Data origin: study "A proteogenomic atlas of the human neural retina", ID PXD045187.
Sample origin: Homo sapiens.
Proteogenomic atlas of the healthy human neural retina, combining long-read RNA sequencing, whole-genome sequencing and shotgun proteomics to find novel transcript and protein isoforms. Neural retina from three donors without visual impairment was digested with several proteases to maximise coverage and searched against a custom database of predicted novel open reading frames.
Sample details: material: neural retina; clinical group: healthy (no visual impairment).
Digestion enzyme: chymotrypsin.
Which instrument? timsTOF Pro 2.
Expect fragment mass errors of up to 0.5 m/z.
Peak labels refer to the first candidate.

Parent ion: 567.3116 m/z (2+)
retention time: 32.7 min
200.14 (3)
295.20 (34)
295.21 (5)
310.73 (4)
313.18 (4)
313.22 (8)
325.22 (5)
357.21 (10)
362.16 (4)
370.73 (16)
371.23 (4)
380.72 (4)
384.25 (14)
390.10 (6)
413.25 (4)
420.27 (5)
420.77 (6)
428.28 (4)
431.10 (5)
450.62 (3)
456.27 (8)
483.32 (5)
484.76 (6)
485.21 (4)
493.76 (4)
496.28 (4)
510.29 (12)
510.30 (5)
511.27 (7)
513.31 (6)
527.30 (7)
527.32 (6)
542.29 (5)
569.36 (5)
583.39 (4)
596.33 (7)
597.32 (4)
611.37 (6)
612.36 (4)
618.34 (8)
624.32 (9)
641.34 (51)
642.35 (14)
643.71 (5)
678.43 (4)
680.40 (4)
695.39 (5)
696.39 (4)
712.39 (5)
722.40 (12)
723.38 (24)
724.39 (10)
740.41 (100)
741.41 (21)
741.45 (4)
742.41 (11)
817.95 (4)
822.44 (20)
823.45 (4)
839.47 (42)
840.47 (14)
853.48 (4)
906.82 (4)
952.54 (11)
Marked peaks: y2 = 295.20 | y6 = 678.43 | b3 = 357.21 | b4 = 456.27 | b5 = 527.30 | b6 = 641.34 | b7 = 740.41 | b8 = 839.47 | b9 = 952.54 | b5-NH3 = 510.29 | b6-NH3 = 624.32 | b7-H2O = 722.40 | b7-NH3 = 723.38 | b8-NH3 = 822.44 | a4 = 428.28 | a7 = 712.39 | b6+i = 642.35 | b7-NH3+i = 724.39 | b7+i = 741.41 | b8-NH3+i = 823.45 | b8+i = 840.47
Match: VEQVANVVLY (0.99)
Modified residues: none | Mass error: -3.7 ppm | Matched intensity: 64% | Bond coverage: 7 of 9 | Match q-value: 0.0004 | Organism: Homo sapiens | Order not shown by the fragments: V1-Q3